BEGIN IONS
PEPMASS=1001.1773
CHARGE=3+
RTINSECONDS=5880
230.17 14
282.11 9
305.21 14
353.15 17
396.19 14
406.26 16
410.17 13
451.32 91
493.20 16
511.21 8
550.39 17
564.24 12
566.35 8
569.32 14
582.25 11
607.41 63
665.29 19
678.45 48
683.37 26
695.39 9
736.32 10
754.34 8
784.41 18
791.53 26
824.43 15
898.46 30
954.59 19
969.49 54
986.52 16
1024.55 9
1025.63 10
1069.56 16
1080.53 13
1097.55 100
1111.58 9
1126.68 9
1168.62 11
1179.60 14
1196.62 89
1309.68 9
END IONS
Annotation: y(1) +K[TMTpro] at 451.32, y(2) +V at 550.39, y(3) +G at 607.41, b(1) +[TMTpro]-T at 406.26, b(2) +Y at 569.32, b(3) +N at 683.37, b(4) +T at 784.41, b(5) +N at 898.46, b(6) +A at 969.49, b(7) +Q at 1097.55, b(8) +V at 1196.62, b(7)-NH3 at 1080.53, b(8)-NH3 at 1179.60, a(7) at 1069.56, a(8) at 1168.62, int YNTN at 493.20, tag ion at 305.21
Candidates:
1. [TMTpro]-TYNTNAQVPDSAGTATAYLC[Trioxidation]GVK[TMTpro] (confidence 0.75)
Precursor neutral mass: 3000.510 Da

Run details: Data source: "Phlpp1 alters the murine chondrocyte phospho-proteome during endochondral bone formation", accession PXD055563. Origin (species): Mus musculus. The protease here was trypsin. Acquisition instrument: Orbitrap Fusion Lumos.